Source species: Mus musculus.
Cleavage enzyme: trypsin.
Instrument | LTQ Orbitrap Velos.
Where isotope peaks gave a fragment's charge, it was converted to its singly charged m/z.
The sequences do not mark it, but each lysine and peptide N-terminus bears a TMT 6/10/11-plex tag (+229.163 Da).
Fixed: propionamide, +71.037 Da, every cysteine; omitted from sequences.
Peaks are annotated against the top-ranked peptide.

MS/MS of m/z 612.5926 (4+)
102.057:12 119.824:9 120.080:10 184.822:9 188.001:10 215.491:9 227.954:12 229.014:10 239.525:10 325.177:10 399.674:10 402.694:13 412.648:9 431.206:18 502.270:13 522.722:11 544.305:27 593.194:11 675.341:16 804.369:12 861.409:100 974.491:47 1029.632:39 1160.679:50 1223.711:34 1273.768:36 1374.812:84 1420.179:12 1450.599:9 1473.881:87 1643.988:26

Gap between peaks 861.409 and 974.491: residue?
The difference is 113.082, which corresponds to leucine or isoleucine (L/I), residue mass 113.084.

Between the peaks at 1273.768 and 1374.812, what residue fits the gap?
gap=101.044; residue=threonine (T); residue mass=101.048

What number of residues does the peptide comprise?
18 residues in total.

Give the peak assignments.
102.06: imm(E)
502.27: y4
675.34: b4
861.41: b6
974.49: b7
1029.63: y7
1160.68: y8
1273.77: y9
1374.81: y10
1473.88: y11
1643.99: y13

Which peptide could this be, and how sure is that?
EANMEGIVTIMGLKPETR
How sure: confident